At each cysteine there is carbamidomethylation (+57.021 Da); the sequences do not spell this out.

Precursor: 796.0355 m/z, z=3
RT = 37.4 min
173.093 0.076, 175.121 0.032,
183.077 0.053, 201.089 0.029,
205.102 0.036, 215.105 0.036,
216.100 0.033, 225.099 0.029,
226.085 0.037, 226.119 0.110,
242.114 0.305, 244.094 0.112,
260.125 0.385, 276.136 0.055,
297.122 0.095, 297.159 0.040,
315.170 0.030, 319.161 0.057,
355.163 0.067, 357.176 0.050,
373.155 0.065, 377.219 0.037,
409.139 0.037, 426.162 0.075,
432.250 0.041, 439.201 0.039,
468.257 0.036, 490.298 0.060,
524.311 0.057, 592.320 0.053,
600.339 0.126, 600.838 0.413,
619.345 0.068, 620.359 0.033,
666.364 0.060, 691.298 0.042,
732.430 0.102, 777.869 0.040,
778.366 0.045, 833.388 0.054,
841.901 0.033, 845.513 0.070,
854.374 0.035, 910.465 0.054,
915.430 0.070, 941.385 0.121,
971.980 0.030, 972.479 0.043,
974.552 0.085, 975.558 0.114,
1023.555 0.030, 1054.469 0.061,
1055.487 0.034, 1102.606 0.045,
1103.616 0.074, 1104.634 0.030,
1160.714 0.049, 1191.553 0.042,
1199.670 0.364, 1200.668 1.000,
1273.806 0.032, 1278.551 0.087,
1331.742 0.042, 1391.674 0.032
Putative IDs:
1) EANELFQYISHISYGDNEEK	very high
Modified residues: none
Backbone bonds with an ion: 13 of 19
Precursor neutral mass: 2385.085 Da
Residues the ladder does not order: E1-A2, N3-E4, G15-D16, N17-K20
Peak labels: a2 (173.093), b2-18 (183.077), b2 (201.089), y4^2 (260.125), b3-18 (297.122), b4-18 (426.162), internal-FQY (439.201), y6 (691.298), y13^2 (777.869), y13^2+i (778.366), y14-17^2 (833.388), y14^2 (841.901), y7 (854.374), y15^2 (915.430), y8 (941.385), y16^2 (971.980), y16^2+i (972.479), y9 (1054.469), y10 (1191.553), y11 (1278.551), y12 (1391.674)

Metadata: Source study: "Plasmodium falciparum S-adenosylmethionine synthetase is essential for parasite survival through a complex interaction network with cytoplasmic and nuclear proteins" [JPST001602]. Sample conditions: organism: Plasmodium falciparum; strain: NF54; extract: streptavidin pull-down of biotinylated proteins; method: nanoLC-MS/MS Orbitrap Exploris 480 DDA positive mode. Digestion: trypsin. Dissociation method: HCD.